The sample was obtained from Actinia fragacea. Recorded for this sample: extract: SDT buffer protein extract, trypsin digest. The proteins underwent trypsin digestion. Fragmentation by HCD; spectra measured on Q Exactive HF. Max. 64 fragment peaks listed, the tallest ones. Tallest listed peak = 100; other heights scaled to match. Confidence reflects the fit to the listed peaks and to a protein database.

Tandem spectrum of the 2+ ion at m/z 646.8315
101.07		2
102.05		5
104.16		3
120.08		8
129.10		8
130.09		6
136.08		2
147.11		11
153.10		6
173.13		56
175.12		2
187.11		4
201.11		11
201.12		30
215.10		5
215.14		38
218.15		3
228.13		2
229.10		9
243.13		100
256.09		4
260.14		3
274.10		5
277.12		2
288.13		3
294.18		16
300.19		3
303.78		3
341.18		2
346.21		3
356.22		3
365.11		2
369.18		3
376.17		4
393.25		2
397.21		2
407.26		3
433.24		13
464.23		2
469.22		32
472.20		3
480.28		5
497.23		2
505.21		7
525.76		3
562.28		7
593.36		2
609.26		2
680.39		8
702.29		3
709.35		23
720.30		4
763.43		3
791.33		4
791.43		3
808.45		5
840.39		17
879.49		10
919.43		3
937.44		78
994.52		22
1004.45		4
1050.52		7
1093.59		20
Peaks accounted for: [(101.07, "immonium Q"), (102.05, "immonium E"), (120.08, "immonium F"), (129.10, "y_1-H2O"), (130.09, "y_1-NH3"), (147.11, "y_1"), (201.11, "PM-CO internal"), (201.12, "y_2-NH3"), (215.14, "a_2"), (218.15, "y_2"), (229.10, "PM internal"), (243.13, "b_2"), (277.12, "FE internal"), (346.21, "y_3"), (356.22, "b_3"), (376.17, "PMF internal"), (433.24, "y_4"), (469.22, "y_8^2"), (505.21, "PMFE internal"), (525.76, "y_9^2"), (562.28, "y_5"), (709.35, "y_6"), (720.30, "PMFESQ internal"), (840.39, "y_7"), (919.43, "y_8-H2O"), (937.44, "y_8"), (1050.52, "y_9")]
Suggested sequence: LEIPMFESQAK
Estimated confidence: firm, 99%
Modified residues: none
Elemental formula: C58H93N13O18S
Calculated mass: 1291.6482 Da
Mass error: +0.2 ppm
Matched intensity: 65%
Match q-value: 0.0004
Order taken from the database: L1-E2